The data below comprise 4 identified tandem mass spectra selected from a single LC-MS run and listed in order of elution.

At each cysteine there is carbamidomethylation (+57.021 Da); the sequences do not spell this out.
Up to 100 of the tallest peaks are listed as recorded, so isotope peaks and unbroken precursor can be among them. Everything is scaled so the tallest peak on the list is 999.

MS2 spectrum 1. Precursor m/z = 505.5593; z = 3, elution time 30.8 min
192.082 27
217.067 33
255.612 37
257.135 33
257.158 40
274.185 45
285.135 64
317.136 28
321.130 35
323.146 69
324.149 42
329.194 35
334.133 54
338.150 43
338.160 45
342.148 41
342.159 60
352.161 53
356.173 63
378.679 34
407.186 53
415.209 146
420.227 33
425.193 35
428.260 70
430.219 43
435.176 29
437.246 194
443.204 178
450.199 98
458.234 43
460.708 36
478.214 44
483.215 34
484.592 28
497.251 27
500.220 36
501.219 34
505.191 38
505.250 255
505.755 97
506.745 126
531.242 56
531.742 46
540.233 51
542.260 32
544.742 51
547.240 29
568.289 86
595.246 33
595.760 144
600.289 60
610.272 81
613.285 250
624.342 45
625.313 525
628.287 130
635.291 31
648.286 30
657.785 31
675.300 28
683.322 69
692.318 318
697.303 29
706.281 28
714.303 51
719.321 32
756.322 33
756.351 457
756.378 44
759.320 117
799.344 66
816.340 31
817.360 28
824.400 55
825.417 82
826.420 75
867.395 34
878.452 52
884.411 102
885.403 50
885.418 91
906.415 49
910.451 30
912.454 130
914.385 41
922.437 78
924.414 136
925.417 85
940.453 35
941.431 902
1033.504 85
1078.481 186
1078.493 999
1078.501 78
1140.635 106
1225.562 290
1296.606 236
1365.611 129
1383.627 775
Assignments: 274.185 -> y2; 437.246 -> y3; 568.289 -> y4; 625.313 -> y5; 756.351 -> y6; 378.679 -> y6 2+; 884.411 -> y7; 941.431 -> y8; 1078.493 -> y9; 1225.562 -> y10; 613.285 -> y10 2+; 1296.606 -> y11; 1383.627 -> y12; 692.318 -> y12 2+; 759.320 -> b7; 257.158 -> y2-NH3; 420.227 -> y3-NH3; 924.414 -> y8-NH3; 531.242 -> y9-NH3 2+; 1365.611 -> y12-H2O; 285.135 -> internal-FH; 323.146 -> internal-HGQ; 356.173 -> internal-AFH; 443.204 -> internal-SAFH; 531.742 -> y9-NH3 2+ M+1; 885.418 -> y7 M+1; 925.417 -> y8-NH3 M+1
Best hit: MSAFHGQMGMYVR
ID confidence: 99%

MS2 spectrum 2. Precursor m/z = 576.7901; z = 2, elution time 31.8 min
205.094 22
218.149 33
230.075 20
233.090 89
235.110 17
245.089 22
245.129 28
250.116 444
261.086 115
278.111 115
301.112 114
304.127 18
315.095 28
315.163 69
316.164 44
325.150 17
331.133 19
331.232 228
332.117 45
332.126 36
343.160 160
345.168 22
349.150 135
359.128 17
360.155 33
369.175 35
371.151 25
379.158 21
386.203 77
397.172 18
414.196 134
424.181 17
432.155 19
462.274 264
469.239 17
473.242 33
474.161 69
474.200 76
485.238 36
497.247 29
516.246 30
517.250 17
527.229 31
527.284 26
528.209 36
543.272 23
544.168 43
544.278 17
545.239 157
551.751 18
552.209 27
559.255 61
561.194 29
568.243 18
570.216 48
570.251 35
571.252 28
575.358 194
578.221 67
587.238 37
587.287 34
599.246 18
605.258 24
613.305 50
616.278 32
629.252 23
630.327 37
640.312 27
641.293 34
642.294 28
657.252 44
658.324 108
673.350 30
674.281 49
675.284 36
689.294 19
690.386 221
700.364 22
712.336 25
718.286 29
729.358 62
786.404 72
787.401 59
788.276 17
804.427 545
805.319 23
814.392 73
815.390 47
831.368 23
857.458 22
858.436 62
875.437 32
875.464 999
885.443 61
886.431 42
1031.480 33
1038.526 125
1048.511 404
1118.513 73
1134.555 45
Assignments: 218.149 -> y2; 331.232 -> y3; 462.274 -> y4; 690.386 -> y6; 804.427 -> y7; 875.464 -> y8; 1038.526 -> y9; 278.111 -> b2; 349.150 -> b3; 857.458 -> y8-H2O; 858.436 -> y8-NH3; 261.086 -> b2-NH3; 332.126 -> b3-NH3; 561.194 -> b5-NH3; 674.281 -> b6-NH3; 805.319 -> b7-NH3; 250.116 -> a2; 230.075 -> internal-ND; 245.129 -> internal-IM; 301.112 -> internal-AND; 343.160 -> internal-NDI; 360.155 -> internal-DIM; 414.196 -> internal-ANDI; 473.242 -> internal-DIML; 474.200 -> internal-NDIM; 675.284 -> b6-NH3 M+1
Best hit: NYANDIMLAK
ID confidence: 99%

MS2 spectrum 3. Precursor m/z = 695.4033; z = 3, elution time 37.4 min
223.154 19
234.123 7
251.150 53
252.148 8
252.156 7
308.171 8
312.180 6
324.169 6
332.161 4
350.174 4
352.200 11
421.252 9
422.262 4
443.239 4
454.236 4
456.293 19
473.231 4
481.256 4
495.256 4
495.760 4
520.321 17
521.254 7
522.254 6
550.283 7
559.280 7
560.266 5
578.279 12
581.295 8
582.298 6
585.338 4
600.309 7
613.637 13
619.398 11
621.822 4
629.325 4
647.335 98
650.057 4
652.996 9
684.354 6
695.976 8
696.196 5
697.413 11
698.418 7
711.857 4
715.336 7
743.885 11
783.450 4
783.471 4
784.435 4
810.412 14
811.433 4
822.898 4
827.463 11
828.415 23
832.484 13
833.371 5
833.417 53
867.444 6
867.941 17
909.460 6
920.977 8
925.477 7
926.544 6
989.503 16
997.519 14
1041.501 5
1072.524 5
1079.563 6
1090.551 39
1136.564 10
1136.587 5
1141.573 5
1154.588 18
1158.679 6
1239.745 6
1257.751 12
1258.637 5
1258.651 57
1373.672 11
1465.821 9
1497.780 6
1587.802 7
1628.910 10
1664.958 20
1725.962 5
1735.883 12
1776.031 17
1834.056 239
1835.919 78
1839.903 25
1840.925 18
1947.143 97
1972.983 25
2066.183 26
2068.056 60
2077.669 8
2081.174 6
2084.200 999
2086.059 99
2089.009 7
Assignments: 456.293 -> y4; 585.338 -> y5; 827.463 -> y7; 926.544 -> y8; 1465.821 -> y13; 832.484 -> y15 2+; 1834.056 -> y17; 1947.143 -> y18; 251.150 -> b2; 308.171 -> b3; 421.252 -> b4; 520.321 -> b5; 619.398 -> b6; 1158.679 -> b11; 1257.751 -> b12; 1628.910 -> b15; 1725.962 -> b16; 1239.745 -> b12-H2O; 223.154 -> a2; 2084.200 -> parent; 252.156 -> b2 M+1
Best hit: HLGLVVRPAQSVELEPLAR
ID confidence: 90%
Another precursor seems to contribute: IHTFTIDPATGVWPTHHR (3+), giving 312.180 -> y2; 352.200 -> b3; 550.283 -> y4; 647.335 -> y5; 833.417 -> y6; 925.477 -> b8; 989.503 -> y8; 1090.551 -> y9; 1154.588 -> b11; 1258.651 -> y11; 1373.672 -> y12; 1587.802 -> y14; 1835.919 -> y16; 1972.983 -> y17

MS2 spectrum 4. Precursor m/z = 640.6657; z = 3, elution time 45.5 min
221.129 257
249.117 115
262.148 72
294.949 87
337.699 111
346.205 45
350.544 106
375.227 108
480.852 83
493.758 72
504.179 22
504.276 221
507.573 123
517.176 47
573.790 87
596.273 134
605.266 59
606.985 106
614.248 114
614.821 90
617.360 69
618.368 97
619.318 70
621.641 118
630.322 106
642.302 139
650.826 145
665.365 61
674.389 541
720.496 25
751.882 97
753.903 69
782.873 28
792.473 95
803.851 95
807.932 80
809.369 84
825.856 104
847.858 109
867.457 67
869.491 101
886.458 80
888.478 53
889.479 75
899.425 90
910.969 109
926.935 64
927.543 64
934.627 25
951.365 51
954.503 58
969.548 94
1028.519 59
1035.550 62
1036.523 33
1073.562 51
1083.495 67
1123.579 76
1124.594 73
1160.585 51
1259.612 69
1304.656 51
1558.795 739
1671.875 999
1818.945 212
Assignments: 262.148 -> y2; 504.276 -> y4; 617.360 -> y5; 674.389 -> y6; 337.699 -> y6 2+; 888.478 -> y8; 1035.550 -> y9; 630.322 -> y11 2+; 1558.795 -> y14; 1671.875 -> y15; 1818.945 -> y16; 606.985 -> y16 3+; 221.129 -> a2
Best hit: TFLGLEHSFDVGLELSR
ID confidence: 99%

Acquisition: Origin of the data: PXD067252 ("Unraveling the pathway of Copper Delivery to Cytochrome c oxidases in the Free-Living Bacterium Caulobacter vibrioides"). The sample is from Caulobacter vibrioides NA1000. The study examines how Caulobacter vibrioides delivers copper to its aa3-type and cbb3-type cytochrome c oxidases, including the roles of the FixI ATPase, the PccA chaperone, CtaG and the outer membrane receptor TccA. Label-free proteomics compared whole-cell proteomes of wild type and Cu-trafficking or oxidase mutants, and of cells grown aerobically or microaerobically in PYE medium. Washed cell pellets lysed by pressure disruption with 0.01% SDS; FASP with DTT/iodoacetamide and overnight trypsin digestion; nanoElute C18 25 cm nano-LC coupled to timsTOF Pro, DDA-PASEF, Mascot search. Sample conditions: strain: NA1000; material: whole cells. Proteolysis was carried out with trypsin. Measured on timsTOF Pro.